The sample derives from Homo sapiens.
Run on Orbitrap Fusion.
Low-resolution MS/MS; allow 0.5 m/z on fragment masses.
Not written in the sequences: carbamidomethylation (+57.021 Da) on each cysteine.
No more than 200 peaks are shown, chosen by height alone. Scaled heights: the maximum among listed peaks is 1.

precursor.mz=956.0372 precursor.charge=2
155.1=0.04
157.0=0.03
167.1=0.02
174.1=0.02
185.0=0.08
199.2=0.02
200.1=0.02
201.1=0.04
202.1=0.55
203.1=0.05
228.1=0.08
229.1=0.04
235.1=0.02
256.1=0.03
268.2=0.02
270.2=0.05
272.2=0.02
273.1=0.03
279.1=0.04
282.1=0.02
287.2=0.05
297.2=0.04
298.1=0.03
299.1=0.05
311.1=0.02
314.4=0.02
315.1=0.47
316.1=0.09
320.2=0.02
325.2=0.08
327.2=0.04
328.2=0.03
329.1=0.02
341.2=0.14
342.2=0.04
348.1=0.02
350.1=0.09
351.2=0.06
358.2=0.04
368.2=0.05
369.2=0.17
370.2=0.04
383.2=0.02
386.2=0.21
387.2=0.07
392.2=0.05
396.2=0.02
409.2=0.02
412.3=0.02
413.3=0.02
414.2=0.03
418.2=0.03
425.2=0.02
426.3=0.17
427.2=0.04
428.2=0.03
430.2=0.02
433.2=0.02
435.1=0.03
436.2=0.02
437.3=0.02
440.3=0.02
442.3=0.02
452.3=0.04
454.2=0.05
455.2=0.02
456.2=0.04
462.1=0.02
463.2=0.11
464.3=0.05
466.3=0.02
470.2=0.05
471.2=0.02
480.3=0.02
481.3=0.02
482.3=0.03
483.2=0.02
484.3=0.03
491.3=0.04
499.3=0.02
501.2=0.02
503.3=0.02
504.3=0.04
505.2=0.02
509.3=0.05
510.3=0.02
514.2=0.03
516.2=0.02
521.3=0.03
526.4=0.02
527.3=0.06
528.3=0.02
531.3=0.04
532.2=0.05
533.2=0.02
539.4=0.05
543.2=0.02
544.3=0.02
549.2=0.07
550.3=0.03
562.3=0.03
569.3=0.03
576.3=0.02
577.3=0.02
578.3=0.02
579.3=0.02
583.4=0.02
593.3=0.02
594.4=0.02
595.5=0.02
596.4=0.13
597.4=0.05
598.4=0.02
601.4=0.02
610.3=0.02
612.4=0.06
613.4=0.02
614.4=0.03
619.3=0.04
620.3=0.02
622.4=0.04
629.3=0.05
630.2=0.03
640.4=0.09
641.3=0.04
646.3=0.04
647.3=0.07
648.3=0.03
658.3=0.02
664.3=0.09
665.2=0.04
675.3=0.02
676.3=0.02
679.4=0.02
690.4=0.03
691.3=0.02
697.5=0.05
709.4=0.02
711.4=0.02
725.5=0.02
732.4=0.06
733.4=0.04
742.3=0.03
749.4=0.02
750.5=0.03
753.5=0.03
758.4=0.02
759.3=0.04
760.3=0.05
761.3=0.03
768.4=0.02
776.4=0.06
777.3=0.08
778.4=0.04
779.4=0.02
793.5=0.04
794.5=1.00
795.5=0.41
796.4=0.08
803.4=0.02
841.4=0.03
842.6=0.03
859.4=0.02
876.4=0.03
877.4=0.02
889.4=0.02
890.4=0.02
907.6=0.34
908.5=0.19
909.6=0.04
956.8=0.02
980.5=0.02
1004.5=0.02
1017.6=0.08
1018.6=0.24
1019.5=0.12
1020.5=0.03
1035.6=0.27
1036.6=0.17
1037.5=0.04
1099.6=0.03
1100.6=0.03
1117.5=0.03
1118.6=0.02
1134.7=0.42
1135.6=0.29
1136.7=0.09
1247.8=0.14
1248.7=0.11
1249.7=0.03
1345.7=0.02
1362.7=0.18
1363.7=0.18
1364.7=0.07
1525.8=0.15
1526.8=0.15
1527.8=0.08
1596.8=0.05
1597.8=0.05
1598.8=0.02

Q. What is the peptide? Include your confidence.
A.
1) SNLAYDIVQLPTGLTGIK(+8) (confidence 99%)

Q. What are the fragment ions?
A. 155.1 y(1), 174.1 a(2), 185.0 b(2)-NH3, 202.1 b(2), 268.2 y(2), 287.2 a(3), 297.2 b(3)-H2O, 315.1 b(3), 325.2 y(3), 358.2 a(4), 368.2 b(4)-H2O, 369.2 b(4)-NH3, 370.2 b(4)-NH3 iso1, 386.2 b(4), 387.2 b(4) iso1, 426.3 y(4), 427.2 y(4) iso1, 531.3 b(5)-H2O, 532.2 b(5)-NH3, 539.4 y(5), 549.2 b(5), 550.3 b(5) iso1, 596.4 y(6), 597.4 y(6) iso1, 646.3 b(6)-H2O, 647.3 b(6)-NH3, 648.3 b(6)-NH3 iso1, 664.3 b(6), 665.2 b(6) iso1, 759.3 b(7)-H2O, 760.3 b(7)-NH3, 761.3 b(7)-NH3 iso1, 776.4 y(8)-H2O, 777.3 b(7), 778.4 b(7) iso1, 794.5 y(8), 795.5 y(8) iso1, 859.4 b(8)-NH3, 876.4 b(8), 877.4 b(8) iso1, 907.6 y(9), 908.5 y(9) iso1, 1004.5 b(9), 1017.6 y(10)-H2O, 1018.6 y(10)-NH3, 1019.5 y(10)-NH3 iso1, 1035.6 y(10), 1036.6 y(10) iso1, 1099.6 b(10)-H2O, 1100.6 b(10)-NH3, 1134.7 y(11), 1135.6 y(11) iso1, 1247.8 y(12), 1248.7 y(12) iso1, 1362.7 y(13), 1363.7 y(13) iso1, 1525.8 y(14), 1526.8 y(14) iso1, 1596.8 y(15), 1597.8 y(15) iso1